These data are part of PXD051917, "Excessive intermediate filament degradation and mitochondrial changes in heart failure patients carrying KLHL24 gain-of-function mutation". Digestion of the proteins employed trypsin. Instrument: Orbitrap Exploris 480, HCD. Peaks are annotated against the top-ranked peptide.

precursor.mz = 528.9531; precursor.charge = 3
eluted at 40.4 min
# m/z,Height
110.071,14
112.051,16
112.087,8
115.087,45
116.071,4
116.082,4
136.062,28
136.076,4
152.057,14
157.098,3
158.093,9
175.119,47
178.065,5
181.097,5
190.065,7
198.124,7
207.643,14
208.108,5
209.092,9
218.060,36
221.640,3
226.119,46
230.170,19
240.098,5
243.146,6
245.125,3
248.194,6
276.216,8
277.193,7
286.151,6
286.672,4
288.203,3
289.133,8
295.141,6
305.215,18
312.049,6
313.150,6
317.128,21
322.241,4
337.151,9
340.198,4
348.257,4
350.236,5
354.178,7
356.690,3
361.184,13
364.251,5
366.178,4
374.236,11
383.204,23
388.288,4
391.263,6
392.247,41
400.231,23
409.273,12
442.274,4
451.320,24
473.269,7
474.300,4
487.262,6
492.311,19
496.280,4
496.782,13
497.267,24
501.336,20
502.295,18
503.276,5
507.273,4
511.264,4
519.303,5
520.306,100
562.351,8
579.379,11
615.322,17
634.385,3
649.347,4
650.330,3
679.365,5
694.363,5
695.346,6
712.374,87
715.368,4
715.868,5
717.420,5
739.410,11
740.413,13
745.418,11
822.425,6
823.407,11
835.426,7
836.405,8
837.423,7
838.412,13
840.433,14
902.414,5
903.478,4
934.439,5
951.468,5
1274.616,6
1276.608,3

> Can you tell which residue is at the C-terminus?
R, arginine.

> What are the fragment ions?
175.119 is y1 +R | 400.231 is y3 +PQ | 615.322 is y5 +SQ | 712.374 is y6 +P | 356.690 is y6²⁺ | 840.433 is y7 +Q | 392.247 is b1 +[TMTpro]-S | 520.306 is b2 +Q | 745.418 is b4 +PQ | 158.093 is y1-NH3 | 286.151 is y2-NH3 | 383.204 is y3-NH3 | 511.264 is y4-NH3 | 694.363 is y6-H2O | 695.346 is y6-NH3 | 822.425 is y7-H2O | 823.407 is y7-NH3 | 951.468 is y8-NH3 | 502.295 is b2-H2O | 503.276 is b2-NH3 | 364.251 is a1 | 492.311 is a2 | 717.420 is a4 | 295.141 is int(QPS-H2O) | 313.150 is int(QPS) | 354.178 is int(QPQ) | 112.087 is imm(R-NH3) | 305.215 is whole tag

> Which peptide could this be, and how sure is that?
1) [TMTpro]-SQPQQPSQPQR | 99%

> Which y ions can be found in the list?
y1, y3, y5, y6 and y7.

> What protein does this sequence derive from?
BRCA2-interacting transcriptional repressor EMSY (EMSY, Q7Z589), residues 857 to 867.